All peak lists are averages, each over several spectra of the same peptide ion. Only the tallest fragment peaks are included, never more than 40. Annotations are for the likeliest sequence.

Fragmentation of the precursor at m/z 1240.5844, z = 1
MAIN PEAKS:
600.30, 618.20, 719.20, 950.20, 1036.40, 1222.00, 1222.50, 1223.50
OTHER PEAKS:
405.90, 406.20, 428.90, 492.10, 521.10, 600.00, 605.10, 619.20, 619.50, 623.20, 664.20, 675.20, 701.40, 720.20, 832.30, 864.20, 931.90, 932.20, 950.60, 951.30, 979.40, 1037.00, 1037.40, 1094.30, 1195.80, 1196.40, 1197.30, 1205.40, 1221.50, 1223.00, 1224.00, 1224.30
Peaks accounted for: y5 = 521.10, y6 = 618.20, y7 = 719.20, y8 = 832.30, y10 = 1036.40, b6 = 623.20, b9 = 950.20, b11 = 1094.30, y9 or a10 = 979.40, p-H2O = 1222.50, y6 isotope = 619.20
Potential peptides: {"GFGFITPDDGSK": 0.99}
Elemental formula: C56H81N13O19 | Monoisotopic mass: 1239.5772 Da | Share of listed intensity explained: 45% | Cleavages seen: 7 of 11 | Order not shown by the fragments: G1-F2, G3-F4, G10-S11

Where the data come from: This one is from Escherichia coli. Ion dissociation was performed by CID. Fragments were measured at unit resolution, so match them within 0.5 m/z.